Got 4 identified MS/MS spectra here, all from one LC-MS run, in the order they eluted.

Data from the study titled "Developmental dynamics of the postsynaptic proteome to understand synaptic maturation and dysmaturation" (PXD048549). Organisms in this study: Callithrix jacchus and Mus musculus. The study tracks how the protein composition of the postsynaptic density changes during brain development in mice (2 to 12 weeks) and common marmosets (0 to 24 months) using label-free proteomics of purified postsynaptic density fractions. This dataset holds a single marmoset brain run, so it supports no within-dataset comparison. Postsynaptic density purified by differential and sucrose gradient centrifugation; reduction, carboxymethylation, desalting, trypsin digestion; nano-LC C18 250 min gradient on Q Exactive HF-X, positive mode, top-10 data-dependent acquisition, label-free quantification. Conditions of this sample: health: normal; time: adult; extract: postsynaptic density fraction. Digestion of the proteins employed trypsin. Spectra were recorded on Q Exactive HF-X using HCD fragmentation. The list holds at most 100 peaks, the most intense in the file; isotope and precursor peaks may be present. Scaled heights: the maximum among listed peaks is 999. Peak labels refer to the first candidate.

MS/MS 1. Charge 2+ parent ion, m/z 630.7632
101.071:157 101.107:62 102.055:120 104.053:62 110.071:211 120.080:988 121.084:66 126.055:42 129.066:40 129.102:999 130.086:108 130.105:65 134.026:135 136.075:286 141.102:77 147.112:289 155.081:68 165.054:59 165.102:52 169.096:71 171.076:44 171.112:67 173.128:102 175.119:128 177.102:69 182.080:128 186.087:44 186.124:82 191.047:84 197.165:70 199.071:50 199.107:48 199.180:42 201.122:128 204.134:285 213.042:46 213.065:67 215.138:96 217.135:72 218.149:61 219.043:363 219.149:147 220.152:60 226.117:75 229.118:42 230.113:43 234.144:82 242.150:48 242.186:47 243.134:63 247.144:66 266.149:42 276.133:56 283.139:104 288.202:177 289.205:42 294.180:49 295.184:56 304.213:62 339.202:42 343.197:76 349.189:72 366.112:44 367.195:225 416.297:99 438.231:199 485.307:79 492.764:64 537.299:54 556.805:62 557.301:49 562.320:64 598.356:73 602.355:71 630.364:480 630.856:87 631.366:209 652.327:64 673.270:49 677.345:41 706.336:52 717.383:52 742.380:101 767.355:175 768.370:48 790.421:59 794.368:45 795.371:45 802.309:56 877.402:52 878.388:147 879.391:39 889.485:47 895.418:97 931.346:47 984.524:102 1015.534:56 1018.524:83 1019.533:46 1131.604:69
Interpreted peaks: y1-H2O (129.102), imm(F) (120.080), b2 (219.043), y1 (147.112), imm(Y) (136.075), y2 (204.134), y3 (367.195), y4 (438.231), y7 (767.355), imm(Q) (101.071), y8-NH3 (878.388), a1 (134.026), y1-NH3 (130.086), y8 (895.418), a2 (191.047), y2-H2O (186.124), y3-H2O (349.189), imm(F) M+1 (121.084), y1-H2O M+1 (130.105), y6 (652.327), imm(K) (101.107), y5 (537.299), y8-H2O (877.402), b3 (366.112), y8-NH3 M+1 (879.391)
Sequences that fit:
1. C(cm)GFQDDVAYGK (firm)
Monoisotopic mass: 1259.5129 Da | Mass error: -0.8 ppm | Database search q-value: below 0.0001

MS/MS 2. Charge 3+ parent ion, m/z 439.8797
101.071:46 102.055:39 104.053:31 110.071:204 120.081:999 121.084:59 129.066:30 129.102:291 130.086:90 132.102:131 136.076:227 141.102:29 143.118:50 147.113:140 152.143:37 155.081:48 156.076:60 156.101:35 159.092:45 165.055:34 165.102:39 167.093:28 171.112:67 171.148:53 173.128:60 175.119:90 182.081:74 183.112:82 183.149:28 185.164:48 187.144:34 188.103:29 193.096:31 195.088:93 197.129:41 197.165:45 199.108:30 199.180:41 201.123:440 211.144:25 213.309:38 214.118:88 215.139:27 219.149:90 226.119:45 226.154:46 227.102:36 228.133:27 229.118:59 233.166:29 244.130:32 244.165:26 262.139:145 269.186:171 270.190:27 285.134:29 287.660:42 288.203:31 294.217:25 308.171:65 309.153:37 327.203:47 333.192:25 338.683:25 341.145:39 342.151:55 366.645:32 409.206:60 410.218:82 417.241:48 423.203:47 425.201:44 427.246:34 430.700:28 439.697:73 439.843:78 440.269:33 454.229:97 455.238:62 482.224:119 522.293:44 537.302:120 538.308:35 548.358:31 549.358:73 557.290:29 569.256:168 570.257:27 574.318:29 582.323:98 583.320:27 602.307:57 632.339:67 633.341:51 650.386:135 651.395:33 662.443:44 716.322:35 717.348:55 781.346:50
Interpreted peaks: imm(F) (120.081), y1-H2O (129.102), imm(Y) (136.076), imm(H) (110.071), y5 (569.256), y2 (262.139), y1 (147.113), y4 (482.224), y1-NH3 (130.086), b2 (171.112), b3 (308.171), b4 (455.238), imm(F) M+1 (121.084), b5 (602.307), a2 (143.118), y3 (425.201), y6 (716.322), a4 (427.246), y2-H2O (244.130), y5²⁺ (285.134), y5 M+1 (570.257)
Sequences that fit:
1. LGHFFFSGYDK (firm)
Monoisotopic mass: 1316.6190 Da | Mass error: -1.3 ppm | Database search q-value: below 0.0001 | Protein match: Carbonic anhydrase (CA4, F7ADG4)

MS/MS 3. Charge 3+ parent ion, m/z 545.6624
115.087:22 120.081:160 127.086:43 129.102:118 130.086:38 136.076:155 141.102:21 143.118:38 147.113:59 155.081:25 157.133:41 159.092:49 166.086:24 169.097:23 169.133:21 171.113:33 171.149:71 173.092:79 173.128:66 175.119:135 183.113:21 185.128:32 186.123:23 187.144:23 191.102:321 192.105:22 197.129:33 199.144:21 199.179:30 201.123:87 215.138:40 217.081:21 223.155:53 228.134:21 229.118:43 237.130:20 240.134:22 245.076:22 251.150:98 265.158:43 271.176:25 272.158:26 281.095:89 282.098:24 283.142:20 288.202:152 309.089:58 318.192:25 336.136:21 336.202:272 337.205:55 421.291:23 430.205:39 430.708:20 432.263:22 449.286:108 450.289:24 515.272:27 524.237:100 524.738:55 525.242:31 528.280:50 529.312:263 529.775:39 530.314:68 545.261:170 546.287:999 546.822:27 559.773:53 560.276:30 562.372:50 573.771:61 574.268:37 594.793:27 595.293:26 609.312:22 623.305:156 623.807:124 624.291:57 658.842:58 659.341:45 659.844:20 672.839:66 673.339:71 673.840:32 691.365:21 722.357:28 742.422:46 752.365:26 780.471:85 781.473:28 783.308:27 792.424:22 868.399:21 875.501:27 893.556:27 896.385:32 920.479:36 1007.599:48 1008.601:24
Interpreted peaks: y5 (529.312), y1 (175.119), b4-NH3 (449.286), b8 (780.471), y5 M+1 (530.314), b10 (1007.599), y7 (742.422), y5²⁺ (265.158), b8 M+1 (781.473), b9 (893.556), b10 M+1 (1008.601), b4-NH3 M+1 (450.289), y4 (432.263)
Sequences that fit:
1. RPLVASVGLNVPASVR (good)
Monoisotopic mass: 1633.9628 Da | Mass error: +1.6 ppm | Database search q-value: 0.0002 | Protein match: Cytochrome b-c1 complex subunit Rieske, mitochondrial (UQCRFS1, U3EBQ5)

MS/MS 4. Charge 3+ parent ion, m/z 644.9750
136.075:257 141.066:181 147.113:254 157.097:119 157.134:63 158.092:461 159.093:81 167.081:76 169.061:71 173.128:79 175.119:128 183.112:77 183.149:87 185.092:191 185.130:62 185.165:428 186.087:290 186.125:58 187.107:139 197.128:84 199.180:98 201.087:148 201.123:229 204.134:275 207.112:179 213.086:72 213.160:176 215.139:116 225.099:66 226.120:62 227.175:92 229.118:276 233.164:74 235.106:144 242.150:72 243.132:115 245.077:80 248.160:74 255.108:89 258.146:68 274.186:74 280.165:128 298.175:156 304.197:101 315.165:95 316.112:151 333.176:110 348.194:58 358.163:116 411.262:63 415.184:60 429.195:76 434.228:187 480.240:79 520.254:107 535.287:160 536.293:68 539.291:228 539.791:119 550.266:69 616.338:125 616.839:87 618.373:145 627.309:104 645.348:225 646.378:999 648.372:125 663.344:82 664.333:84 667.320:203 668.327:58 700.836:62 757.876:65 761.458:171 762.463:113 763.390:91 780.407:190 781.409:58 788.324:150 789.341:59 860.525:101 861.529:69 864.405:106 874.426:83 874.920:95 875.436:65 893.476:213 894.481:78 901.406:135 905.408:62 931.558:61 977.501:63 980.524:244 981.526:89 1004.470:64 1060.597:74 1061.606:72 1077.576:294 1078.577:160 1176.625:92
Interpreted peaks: a2 (158.092), b2 (186.087), y2 (204.134), y1 (147.113), y6 (788.324), y2-NH3 (187.107), y7 (901.406), y3 (333.176), y5 (627.309), y3-H2O (315.165), y14²⁺ M+1 (874.920), b3-H2O (255.108), y14²⁺ (874.426), y4 (480.240), b2-NH3 (169.061), int. KLC(cm)F (550.266), y11²⁺ (700.836), y2-H2O (186.125)
Sequences that fit:
1. NASFLEQNKLC(cm)FFEGK (firm)
Monoisotopic mass: 1931.9087 Da | Mass error: -2.9 ppm | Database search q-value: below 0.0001 | Protein match: Microtubule-associated protein (MAP4, A0A2R8MVB5)